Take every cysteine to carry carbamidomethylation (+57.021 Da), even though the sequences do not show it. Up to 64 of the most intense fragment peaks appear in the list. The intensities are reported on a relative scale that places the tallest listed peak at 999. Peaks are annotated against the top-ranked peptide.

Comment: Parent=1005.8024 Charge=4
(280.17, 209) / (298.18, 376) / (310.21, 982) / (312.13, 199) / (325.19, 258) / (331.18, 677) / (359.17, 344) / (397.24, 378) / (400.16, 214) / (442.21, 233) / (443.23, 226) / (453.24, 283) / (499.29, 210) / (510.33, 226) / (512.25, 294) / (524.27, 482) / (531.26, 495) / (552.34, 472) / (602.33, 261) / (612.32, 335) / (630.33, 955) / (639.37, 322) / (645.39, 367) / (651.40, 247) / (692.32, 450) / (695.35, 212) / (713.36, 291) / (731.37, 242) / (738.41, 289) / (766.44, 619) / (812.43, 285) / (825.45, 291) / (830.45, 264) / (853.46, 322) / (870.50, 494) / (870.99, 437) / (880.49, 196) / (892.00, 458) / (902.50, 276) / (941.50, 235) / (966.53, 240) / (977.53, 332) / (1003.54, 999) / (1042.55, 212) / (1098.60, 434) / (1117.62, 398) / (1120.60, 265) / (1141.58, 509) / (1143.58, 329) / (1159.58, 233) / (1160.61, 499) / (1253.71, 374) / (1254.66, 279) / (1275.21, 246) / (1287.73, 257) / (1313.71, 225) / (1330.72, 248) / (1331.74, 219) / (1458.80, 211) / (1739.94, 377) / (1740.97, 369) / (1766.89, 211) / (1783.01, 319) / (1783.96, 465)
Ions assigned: y5+ = 645.39, y7+ +QE = 902.50, y8+ +T = 1003.54, y12+ = 1458.80, y15++ +PNI = 892.00, b4+ = 359.17, b6+ +TA = 531.26, b7+ +V = 630.33, b8+ +T = 731.37, b9+ +V = 830.45, b12+ +NQS = 1159.58, y4-H2O+ = 499.29, y20-H2O++ = 1160.61, b5-H2O+ = 442.21, b7-H2O+ = 612.32, b8-H2O+ = 713.36, b9-H2O+ = 812.43, b12-H2O+ = 1141.58, b13-H2O+ = 1254.66, a4+ = 331.18, a7+ = 602.33, int(LSP-H2O) = 280.17, int(LSP) = 298.18, int(PLV) = 310.21, int(PNI) = 325.19, int(SPLV) = 397.24, int(TVNQ) = 443.23, int(PLVLE) = 552.34, int(PLVLEV) = 651.40
Candidate: MGGITAVTVNQSLLSPLVLEVDPNIQ[Deamidated]AVRTQEKEQIK - 50%; MGGITAVTVNQSLLSPLVLEVDPNIQAVRTQ[Deamidated]EKEQIK - 15%; MGGITAVTVNQSLLSPLVLEVDPN[Deamidated]IQAVRTQEKEQIK - 15%
These differ only in where the modification sits.

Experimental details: Species of origin: Homo sapiens. Sample conditions: material: colon mucosa biopsy; clinical group: rheumatoid arthritis, gastrointestinal healthy; method: label-free LC-MS/MS, Q Exactive Plus, positive DDA. Peptide fragmentation: HCD.